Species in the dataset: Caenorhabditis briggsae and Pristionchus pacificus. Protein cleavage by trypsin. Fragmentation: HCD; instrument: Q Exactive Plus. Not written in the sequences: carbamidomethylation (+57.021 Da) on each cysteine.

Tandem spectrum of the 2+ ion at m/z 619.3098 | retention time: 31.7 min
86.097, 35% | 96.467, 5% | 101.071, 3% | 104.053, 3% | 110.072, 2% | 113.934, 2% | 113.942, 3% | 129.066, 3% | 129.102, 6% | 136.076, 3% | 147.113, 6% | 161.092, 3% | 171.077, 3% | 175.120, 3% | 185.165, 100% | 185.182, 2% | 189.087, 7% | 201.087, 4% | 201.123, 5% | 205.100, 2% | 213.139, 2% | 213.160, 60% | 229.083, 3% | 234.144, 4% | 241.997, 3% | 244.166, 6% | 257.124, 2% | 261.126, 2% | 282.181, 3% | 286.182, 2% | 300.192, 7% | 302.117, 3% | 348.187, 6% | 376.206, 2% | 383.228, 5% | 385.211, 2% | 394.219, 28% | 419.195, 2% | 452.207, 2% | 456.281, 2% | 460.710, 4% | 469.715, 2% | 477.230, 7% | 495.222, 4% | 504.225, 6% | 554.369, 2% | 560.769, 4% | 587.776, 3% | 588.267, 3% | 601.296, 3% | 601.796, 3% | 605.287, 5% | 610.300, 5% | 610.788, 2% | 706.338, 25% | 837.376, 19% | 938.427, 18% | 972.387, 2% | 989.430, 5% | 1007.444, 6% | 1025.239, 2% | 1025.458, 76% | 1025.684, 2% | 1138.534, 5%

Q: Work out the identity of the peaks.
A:
  147.11 y1 +K
  234.14 y2 +S
  348.19 y3 +N
  477.23 y4 +E
  605.29 y5 +Q
  706.34 y6 +T
  837.38 y7 +M
  419.20 y7++
  938.43 y8 +T
  469.72 y8++
  1025.46 y9 +S
  1138.53 y10 +L
  213.16 b2 +VL
  300.19 b3 +S
  129.10 y1-H2O
  588.27 y5-NH3
  460.71 y8-H2O++
  1007.44 y9-H2O
  504.23 y9-H2O++
  560.77 y10-H2O++
  282.18 b3-H2O
  383.23 b4-H2O
  185.17 a2
  610.30 p-H2O++
  610.79 p-NH3++
  161.09 ST-CO internal
  171.08 ST-H2O internal
  189.09 ST internal
  201.12 LS internal
  86.10 imm. L/I
  101.07 imm. Q
  104.05 imm. M

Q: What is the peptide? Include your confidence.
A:
  VLSTMTQENSK (99%)

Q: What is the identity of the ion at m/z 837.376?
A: m/z 837.376: y7, the last 7 residues (MTQENSK), charge 1+.